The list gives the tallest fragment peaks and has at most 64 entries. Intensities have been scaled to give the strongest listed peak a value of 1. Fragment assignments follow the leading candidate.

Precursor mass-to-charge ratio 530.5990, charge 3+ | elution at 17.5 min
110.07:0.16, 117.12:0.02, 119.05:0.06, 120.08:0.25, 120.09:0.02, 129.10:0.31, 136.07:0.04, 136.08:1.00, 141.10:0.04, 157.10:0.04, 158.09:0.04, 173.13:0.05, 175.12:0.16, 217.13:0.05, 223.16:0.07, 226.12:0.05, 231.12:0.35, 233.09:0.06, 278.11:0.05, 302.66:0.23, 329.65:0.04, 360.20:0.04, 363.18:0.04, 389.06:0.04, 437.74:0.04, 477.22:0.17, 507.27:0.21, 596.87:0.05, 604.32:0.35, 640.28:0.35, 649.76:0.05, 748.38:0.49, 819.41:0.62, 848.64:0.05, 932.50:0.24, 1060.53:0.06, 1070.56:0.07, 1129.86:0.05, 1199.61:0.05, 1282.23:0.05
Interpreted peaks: 175.12 is y1 +R, 360.20 is y3 +NA, 507.27 is y4 +F, 604.32 is y5 +P, 302.66 is y5^2, 748.38 is y7 +GS, 819.41 is y8 +A, 932.50 is y9 +I, 278.11 is b2 +YN, 329.65 is b5^2 +DKH, 158.09 is y1-NH3, 640.28 is b5-H2O, 110.07 is Imm-H, 120.08 is Imm-F, 136.08 is Imm-Y
Sequences that fit:
1. YNDKHIAGSPFNAR [99%]
PTMs: none | Molecular formula: C70H104N22O21 | Share of listed intensity explained: 69% | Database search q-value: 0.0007 | Protein match: Filamin-B isoform X1 (flnba, A0ABM3DS75) | Protein positions: 1897-1910 | Organism: Salmo salar | Measured neutral mass: 1588.775 Da | Residues the ladder does not order: Y1-N2, D3-H5, G8-S9, N12-A13

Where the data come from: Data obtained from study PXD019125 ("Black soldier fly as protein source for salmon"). Species of origin: Salmo salar. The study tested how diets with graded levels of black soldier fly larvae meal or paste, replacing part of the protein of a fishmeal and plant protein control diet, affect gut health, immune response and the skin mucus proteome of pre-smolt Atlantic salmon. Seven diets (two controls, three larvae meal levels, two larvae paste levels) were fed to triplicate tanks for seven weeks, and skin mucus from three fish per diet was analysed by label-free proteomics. Experimental condition: material: skin mucus; time: 7 weeks of feeding. Digested with trypsin. MS2 spectra: HCD, acquired on Q Exactive.